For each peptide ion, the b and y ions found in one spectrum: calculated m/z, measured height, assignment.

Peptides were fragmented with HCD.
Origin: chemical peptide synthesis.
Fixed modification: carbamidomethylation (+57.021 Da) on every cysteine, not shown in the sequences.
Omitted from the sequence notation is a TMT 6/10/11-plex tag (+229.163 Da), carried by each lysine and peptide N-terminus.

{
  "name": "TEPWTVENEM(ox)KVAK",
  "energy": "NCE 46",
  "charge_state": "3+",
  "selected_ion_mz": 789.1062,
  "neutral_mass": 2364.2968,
  "mz": [331.218, 376.276, 447.313, 452.323, 460.260, 546.381, 557.313, 743.393, 844.440, 903.639, 943.509, 1072.551, 1186.594, 1315.637],
  "intensity": [64, 38, 41, 7, 100, 26, 19, 23, 20, 5, 7, 8, 6, 2],
  "label": ["b1", "y1", "y2", "y4++", "b2", "y3", "b3", "b4", "b5", "y4", "b6", "b7", "b8", "b9"]
}

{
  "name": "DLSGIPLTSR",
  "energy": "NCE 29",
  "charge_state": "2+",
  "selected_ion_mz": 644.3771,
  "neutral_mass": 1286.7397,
  "mz": [175.119, 262.151, 345.197, 363.199, 458.281, 545.313, 573.336, 602.335, 715.419, 743.441, 812.472, 830.473, 925.556, 943.557, 1026.603],
  "intensity": [66, 11, 100, 8, 30, 19, 45, 33, 83, 11, 3, 18, 9, 27, 4],
  "label": ["y1", "y2", "b1", "y3", "b2", "b3", "y5", "b4", "b5", "y7", "b6", "y8", "b7", "y9", "b8"]
}

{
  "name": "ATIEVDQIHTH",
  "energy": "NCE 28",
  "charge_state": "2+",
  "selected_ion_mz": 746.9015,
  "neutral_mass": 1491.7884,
  "mz": [156.077, 257.124, 301.207, 394.183, 402.255, 507.267, 515.339, 618.843, 635.326, 644.382, 669.367, 743.450, 750.353, 849.421, 858.477, 978.464, 986.536, 1091.548, 1099.620, 1192.596, 1236.679, 1337.726],
  "intensity": [22, 28, 7, 25, 4, 2, 6, 62, 11, 20, 100, 15, 2, 4, 49, 5, 78, 2, 95, 7, 25, 11],
  "label": ["y1", "y2", "b1", "y3", "b2", "y4", "b3", "b9++", "y5", "b4", "b10++", "b5", "y6", "y7", "b6", "y8", "b7", "y9", "b8", "y10", "b9", "b10"]
}

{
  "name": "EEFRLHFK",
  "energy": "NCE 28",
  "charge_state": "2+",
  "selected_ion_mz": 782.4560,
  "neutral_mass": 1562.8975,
  "mz": [359.213, 376.276, 396.216, 465.298, 488.255, 521.288, 523.344, 538.832, 594.822, 603.353, 635.324, 660.403, 773.487, 791.425, 904.509, 929.588, 1041.568, 1076.657, 1188.636, 1205.699],
  "intensity": [37, 89, 4, 7, 49, 17, 81, 100, 18, 62, 17, 66, 100, 47, 15, 9, 25, 32, 32, 24],
  "label": ["b1", "y1", "b4++", "y5++", "b2", "b6++", "y2", "y6++", "b7++", "y7++", "b3", "y3", "y4", "b4", "b5", "y5", "b6", "y6", "b7", "y7"]
}

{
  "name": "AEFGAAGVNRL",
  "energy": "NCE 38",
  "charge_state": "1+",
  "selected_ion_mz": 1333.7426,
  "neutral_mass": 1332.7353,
  "mz": [301.207, 430.250, 558.336, 577.318, 629.373, 634.340, 705.377, 757.432, 776.414, 833.435, 904.500, 932.504, 1046.547, 1202.648],
  "intensity": [37, 86, 16, 39, 10, 78, 100, 10, 81, 100, 71, 38, 26, 18],
  "label": ["b1", "b2", "y5", "b3", "y6", "b4", "b5", "y8", "b6", "b7", "y9", "b8", "b9", "b10"]
}

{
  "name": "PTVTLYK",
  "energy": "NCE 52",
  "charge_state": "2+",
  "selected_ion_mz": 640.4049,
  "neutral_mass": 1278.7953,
  "mz": [327.223, 376.276, 428.271, 527.339, 539.339, 628.387, 652.423, 753.471],
  "intensity": [6, 79, 100, 52, 33, 29, 9, 8],
  "label": ["b1", "y1", "b2", "b3", "y2", "b4", "y3", "y4"]
}

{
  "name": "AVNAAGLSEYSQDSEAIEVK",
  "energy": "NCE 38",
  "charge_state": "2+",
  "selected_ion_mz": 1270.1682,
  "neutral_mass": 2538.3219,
  "mz": [301.207, 376.276, 400.276, 475.344, 514.319, 585.356, 604.387, 656.393, 713.414, 717.471, 788.508, 826.498, 913.530, 917.551, 1004.583, 1042.573, 1119.609, 1205.636, 1292.668, 1334.700, 1535.754],
  "intensity": [81, 100, 54, 62, 77, 61, 49, 58, 60, 28, 33, 38, 20, 8, 25, 26, 10, 17, 11, 15, 9],
  "label": ["b1", "y1", "b2", "y2", "b3", "b4", "y3", "b5", "b6", "y4", "y5", "b7", "b8", "y6", "y7", "b9", "y8", "b10", "b11", "y10", "b13"]
}